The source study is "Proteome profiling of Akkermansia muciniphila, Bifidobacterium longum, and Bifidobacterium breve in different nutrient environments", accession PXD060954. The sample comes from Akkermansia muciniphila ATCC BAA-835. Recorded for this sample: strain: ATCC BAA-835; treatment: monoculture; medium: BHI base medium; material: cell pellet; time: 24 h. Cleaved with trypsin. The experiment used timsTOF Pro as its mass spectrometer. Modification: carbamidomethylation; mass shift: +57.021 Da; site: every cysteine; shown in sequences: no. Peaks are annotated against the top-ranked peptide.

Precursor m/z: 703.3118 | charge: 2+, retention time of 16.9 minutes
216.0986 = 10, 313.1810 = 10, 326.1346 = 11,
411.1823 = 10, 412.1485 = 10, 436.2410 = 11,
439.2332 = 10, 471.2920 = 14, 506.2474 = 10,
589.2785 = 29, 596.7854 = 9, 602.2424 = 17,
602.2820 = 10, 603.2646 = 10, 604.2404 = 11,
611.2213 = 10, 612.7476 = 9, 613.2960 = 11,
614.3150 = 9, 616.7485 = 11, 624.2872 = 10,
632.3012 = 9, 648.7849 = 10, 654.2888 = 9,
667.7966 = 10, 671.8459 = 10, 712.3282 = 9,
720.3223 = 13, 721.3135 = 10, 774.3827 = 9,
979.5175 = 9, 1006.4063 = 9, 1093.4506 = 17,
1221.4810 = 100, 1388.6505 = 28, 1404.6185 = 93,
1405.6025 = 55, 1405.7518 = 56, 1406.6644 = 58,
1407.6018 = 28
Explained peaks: 589.2785 -> y5; 720.3223 -> y6; 1006.4063 -> y9; 1093.4506 -> y10; 1221.4810 -> y11; 667.7966 -> y12 2+; 313.1810 -> b3; 602.2424 -> y11-H2O 2+; 439.2332 -> b5-H2O
Best match: ALQSGNDMGPEMR
Match confidence: very high
Modified residues: none
Molecular formula: C55H92N18O21S2
Theoretical neutral mass: 1404.6126 Da
Precursor error: -2.5 ppm
Share of listed intensity explained: 28%
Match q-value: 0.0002
Protein: Chaperone protein HtpG (htpG, B2UP42)
Precursor neutral mass: 1404.609 Da
Residues whose order the peaks leave open: G5-D7, G9-R13